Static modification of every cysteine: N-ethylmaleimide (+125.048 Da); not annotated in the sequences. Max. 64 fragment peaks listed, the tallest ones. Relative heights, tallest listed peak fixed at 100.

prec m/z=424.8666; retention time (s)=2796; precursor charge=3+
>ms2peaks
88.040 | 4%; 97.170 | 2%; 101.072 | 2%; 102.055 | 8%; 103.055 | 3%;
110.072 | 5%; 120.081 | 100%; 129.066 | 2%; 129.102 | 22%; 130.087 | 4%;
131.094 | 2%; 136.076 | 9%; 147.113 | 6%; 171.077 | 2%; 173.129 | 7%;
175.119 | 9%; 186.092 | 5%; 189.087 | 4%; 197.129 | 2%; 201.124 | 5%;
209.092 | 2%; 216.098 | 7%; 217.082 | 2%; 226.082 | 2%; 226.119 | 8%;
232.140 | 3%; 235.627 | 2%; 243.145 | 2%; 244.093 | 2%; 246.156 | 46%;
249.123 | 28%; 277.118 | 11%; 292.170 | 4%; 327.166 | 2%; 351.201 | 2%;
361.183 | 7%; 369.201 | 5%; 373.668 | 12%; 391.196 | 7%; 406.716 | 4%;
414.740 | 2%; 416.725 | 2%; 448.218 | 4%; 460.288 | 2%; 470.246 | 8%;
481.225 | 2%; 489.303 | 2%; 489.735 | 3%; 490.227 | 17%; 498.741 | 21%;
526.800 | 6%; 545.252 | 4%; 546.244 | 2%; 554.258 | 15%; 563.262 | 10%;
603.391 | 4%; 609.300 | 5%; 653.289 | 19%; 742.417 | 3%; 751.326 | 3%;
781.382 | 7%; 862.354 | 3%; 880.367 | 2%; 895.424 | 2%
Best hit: FETNKYEDAR (firm)
Formula: C55H81N15O20
Monoisotopic mass: 1271.5782 Da
Error: -0.2 ppm
Backbone bonds with an ion: 9 of 9
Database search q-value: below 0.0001
Measured neutral mass: 1271.578 Da
Order not fixed by the main ion series: none
Matched peaks: 175.119 y1+ | 246.156 y2+ | 361.183 y3+ | 490.227 y4+ | 653.289 y5+ | 781.382 y6+ | 391.196 y6++ | 895.424 y7+ | 448.218 y7++ | 498.741 y8++ | 563.262 y9++ | 277.118 b2+ | 489.735 y8-H2O++ | 554.258 y9-H2O++ | 249.123 a2+ | 216.098 internal-TN | 243.145 internal-NK | 88.040 imm(D) | 102.055 imm(E) | 120.081 imm(F) | 136.076 imm(Y)

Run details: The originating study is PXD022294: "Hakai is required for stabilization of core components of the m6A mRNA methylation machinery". The specimen is from Drosophila melanogaster. Conditions of this sample: strain: S2R+; material: cells; genotype: control knockdown (lacZ dsRNA). Proteins were cut into peptides with trypsin. Instrument and fragmentation method: Q Exactive Plus, HCD.